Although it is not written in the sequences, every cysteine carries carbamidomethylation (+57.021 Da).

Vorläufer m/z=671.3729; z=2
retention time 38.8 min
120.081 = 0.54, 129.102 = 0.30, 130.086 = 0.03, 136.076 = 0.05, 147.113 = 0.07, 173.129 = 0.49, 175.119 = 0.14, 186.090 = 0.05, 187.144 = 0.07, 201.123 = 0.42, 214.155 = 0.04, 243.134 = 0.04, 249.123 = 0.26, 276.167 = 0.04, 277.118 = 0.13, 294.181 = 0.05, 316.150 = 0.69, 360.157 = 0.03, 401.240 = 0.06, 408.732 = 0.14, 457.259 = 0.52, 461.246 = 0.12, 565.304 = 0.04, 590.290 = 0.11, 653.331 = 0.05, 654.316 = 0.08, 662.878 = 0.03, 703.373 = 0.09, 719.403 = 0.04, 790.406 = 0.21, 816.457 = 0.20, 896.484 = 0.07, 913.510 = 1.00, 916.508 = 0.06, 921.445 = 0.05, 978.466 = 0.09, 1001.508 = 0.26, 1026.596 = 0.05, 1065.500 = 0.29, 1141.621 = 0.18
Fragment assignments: 175.119 y1+ +R, 276.167 y2+ +T, 719.403 y6+, 816.457 y7+ +P, 408.732 y7++, 913.510 y8+ +P, 457.259 y8++, 1026.596 y9+ +I, 1141.621 y10+ +D, 201.123 b2+ +TV, 316.150 b3+ +D, 896.484 y8-NH3+, 173.129 a2+
Likeliest peptide: TVDIPPQTTITR (confidence 0.99)
Modifications: none
Elemental formula: C58H100N16O20
Calculated mass: 1340.7300 Da
Precursor mass error: +0.9 ppm
Share of listed intensity explained: 55%
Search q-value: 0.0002
Observed mass: 1340.731 Da

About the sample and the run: The sample: organism: Metallosphaera javensis; material: whole cells; treatment: none (host monoculture). Proteins were cut into peptides with trypsin. Data were collected with HCD fragmentation on Orbitrap Exploris 480.